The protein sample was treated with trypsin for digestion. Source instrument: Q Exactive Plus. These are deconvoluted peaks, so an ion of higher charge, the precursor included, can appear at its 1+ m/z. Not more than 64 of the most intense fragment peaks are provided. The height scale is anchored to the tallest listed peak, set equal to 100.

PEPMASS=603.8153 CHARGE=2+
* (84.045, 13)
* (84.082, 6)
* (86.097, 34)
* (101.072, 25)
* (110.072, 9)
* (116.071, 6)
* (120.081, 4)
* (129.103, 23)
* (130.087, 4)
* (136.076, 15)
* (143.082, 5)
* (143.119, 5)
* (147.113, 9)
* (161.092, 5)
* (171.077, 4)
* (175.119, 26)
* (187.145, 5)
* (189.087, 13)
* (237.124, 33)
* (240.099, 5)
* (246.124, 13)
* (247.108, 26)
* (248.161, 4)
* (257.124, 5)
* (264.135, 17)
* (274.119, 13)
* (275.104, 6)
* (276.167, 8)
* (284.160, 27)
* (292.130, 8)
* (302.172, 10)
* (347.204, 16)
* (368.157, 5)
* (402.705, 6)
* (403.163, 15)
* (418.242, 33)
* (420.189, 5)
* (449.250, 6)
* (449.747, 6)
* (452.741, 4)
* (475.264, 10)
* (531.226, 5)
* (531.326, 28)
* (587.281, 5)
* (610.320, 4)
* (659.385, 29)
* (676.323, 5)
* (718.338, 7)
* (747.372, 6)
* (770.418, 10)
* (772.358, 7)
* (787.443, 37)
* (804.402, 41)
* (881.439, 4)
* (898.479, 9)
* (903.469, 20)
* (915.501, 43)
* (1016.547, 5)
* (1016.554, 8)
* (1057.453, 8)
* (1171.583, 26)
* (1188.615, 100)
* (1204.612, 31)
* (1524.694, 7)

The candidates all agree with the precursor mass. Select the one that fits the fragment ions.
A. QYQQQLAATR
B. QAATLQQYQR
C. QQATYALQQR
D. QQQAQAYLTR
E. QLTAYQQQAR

Option A, QYQQQLAATR. A count of matched b and y ions gives 10 for A, 1 for B, 2 for C, 3 for D and 1 for E.

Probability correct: 99%
Annotation:
84.045	imm Q-NH3
86.097	imm L/I
101.072	a1
136.076	imm Y
143.082	int AA
175.119	y1
257.124	int QQ
264.135	a2
274.119	b2-H2O
275.104	b2-NH3
276.167	y2
292.130	b2
347.204	y3
403.163	b3-NH3
418.242	y4
420.189	b3
449.250	y8-H2O++
531.226	b4-NH3
531.326	y5
659.385	y6
770.418	y7-NH3
772.358	b6-NH3
787.443	y7
898.479	y8-NH3
915.501	y8